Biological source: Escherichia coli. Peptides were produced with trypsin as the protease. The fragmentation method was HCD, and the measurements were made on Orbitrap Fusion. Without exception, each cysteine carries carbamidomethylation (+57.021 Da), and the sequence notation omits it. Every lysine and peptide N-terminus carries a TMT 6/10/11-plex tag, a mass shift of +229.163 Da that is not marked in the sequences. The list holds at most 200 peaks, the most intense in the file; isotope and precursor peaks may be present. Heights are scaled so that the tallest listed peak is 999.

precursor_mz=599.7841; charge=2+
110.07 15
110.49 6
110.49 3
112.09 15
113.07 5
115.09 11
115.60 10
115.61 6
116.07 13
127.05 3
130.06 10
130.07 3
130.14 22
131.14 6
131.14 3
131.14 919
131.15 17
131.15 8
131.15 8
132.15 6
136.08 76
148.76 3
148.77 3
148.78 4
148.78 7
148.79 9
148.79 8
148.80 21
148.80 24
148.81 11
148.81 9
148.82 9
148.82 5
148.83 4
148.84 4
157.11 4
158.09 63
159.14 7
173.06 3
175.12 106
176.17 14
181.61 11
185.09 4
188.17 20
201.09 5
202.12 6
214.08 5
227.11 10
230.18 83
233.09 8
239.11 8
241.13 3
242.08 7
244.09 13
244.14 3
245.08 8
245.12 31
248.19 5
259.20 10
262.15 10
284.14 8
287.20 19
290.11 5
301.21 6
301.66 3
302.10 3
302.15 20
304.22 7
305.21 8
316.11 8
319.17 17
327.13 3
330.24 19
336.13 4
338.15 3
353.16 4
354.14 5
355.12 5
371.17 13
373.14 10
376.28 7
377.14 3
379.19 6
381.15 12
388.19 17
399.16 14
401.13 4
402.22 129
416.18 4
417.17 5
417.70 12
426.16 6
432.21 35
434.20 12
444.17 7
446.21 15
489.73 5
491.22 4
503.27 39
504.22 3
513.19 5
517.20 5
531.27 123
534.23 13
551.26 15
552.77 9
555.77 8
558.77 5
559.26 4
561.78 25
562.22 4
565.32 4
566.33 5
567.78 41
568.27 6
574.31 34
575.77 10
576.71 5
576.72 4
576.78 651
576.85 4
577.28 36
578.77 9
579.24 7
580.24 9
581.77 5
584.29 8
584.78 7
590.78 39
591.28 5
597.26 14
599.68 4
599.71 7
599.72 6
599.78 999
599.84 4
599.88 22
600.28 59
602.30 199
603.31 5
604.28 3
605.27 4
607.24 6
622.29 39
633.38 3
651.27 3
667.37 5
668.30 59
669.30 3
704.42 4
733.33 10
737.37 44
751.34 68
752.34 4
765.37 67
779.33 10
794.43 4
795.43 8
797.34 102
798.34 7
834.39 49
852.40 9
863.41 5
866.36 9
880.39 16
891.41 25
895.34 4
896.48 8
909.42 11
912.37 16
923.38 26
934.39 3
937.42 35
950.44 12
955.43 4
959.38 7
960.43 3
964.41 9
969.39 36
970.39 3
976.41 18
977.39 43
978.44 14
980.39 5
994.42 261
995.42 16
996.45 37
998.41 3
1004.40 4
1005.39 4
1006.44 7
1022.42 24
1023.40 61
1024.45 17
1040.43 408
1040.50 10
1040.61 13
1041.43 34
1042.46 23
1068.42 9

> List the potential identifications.
GDEAYS(fo)GSR, probability 0.90

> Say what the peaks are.
112.09: imm. R-NH3
130.14: reporter
131.14: reporter
131.14: reporter
131.14: reporter
131.15: reporter
131.15: reporter
136.08: imm. Y
157.11: y1-H2O+
158.09: y1-NH3+
175.12: y1+
244.14: y2-H2O+
245.12: y2-NH3+
262.15: y2+
302.15: y3-NH3+
316.11: internal-DEA
319.17: y3+
417.17: y4-NH3+
434.20: y4+
503.27: a3+
531.27: b3+
580.24: y5-NH3+
584.29: b4-H2O+
590.78: prec-H2O++
591.28: prec-H2O++ 13C
597.26: y5+
599.78: prec++
600.28: prec++ 13C
602.30: b4+
603.31: b4+ 13C
651.27: y6-NH3+
668.30: y6+
669.30: y6+ 13C
765.37: b5+
779.33: y7-H2O+
797.34: y7+
798.34: y7+ 13C
852.40: a6+
880.39: b6+
895.34: y8-NH3+
909.42: a7+
912.37: y8+
937.42: b7+
996.45: a8+
1006.44: b8-H2O+
1024.45: b8+

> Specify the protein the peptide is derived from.
Tryptophanase (tnaA, Q8XB34), residues 70 to 78.